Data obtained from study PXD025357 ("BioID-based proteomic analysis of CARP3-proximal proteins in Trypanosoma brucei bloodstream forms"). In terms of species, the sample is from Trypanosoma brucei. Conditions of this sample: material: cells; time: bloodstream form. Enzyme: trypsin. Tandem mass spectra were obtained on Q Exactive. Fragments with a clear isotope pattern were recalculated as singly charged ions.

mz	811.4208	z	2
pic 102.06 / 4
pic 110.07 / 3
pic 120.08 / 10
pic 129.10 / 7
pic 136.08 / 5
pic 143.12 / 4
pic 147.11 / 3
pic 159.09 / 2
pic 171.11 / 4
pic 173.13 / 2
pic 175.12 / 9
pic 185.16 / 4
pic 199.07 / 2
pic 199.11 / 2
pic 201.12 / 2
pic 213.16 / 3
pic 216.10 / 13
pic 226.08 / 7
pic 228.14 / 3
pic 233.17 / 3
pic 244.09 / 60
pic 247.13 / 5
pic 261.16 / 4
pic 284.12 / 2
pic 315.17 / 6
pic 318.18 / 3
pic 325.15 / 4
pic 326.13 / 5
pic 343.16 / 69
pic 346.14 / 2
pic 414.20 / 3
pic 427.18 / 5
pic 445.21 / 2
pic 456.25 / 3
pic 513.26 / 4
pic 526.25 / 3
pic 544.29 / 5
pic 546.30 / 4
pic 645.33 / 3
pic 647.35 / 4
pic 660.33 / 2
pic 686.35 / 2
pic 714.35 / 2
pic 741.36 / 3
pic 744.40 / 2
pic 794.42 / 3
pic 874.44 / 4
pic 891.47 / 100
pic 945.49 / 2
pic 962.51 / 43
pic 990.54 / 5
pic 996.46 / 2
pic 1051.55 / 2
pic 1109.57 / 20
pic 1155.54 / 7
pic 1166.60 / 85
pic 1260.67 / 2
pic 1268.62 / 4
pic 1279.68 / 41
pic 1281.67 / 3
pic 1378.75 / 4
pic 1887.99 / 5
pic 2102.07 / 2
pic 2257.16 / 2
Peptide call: NEVIGFAPFTGSGAVR
ID confidence: 99%
Elemental formula: C73H112N20O22
Error: +0.6 ppm
Matched intensity: 83%
Backbone bonds with an ion: 10 of 15
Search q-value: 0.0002
Protein: adenylate cyclase (Tb07.2F2.260, Q57VK6)
Residues: 137-152
Taxon: Trypanosoma brucei
Explained peaks:
pic 102.06 / 4 "E immonium"
pic 110.07 / 3 "?"
pic 120.08 / 10 "F immonium"
pic 129.10 / 7 "?"
pic 136.08 / 5 "?"
pic 143.12 / 4 "internal IG-CO"
pic 147.11 / 3 "?"
pic 159.09 / 2 "?"
pic 171.11 / 4 "internal IG"
pic 173.13 / 2 "?"
pic 175.12 / 9 "y1"
pic 185.16 / 4 "internal VI-CO"
pic 199.07 / 2 "?"
pic 199.11 / 2 "?"
pic 201.12 / 2 "?"
pic 213.16 / 3 "internal VI"
pic 216.10 / 13 "a2"
pic 226.08 / 7 "b2-H2O"
pic 228.14 / 3 "internal GAV"
pic 233.17 / 3 "?"
pic 244.09 / 60 "b2"
pic 247.13 / 5 "?"
pic 261.16 / 4 "?"
pic 284.12 / 2 "?"
pic 315.17 / 6 "a3"
pic 318.18 / 3 "internal IGF"
pic 325.15 / 4 "b3-H2O"
pic 326.13 / 5 "b3-NH3"
pic 343.16 / 69 "b3"
pic 346.14 / 2 "?"
pic 414.20 / 3 "?"
pic 427.18 / 5 "?"
pic 445.21 / 2 "?"
pic 456.25 / 3 "b4"
pic 513.26 / 4 "b5"
pic 526.25 / 3 "?"
pic 544.29 / 5 "?"
pic 546.30 / 4 "y6"
pic 645.33 / 3 "?"
pic 647.35 / 4 "y7"
pic 660.33 / 2 "b6"
pic 686.35 / 2 "?"
pic 714.35 / 2 "b7-NH3"
pic 741.36 / 3 "?"
pic 744.40 / 2 "?"
pic 794.42 / 3 "y8"
pic 874.44 / 4 "y9-NH3"
pic 891.47 / 100 "y9"
pic 945.49 / 2 "y10-NH3"
pic 962.51 / 43 "y10"
pic 990.54 / 5 "?"
pic 996.46 / 2 "?"
pic 1051.55 / 2 "?"
pic 1109.57 / 20 "y11"
pic 1155.54 / 7 "?"
pic 1166.60 / 85 "y12"
pic 1260.67 / 2 "?"
pic 1268.62 / 4 "?"
pic 1279.68 / 41 "y13"
pic 1281.67 / 3 "?"
pic 1378.75 / 4 "y14"
pic 1887.99 / 5 "?"
pic 2102.07 / 2 "?"
pic 2257.16 / 2 "?"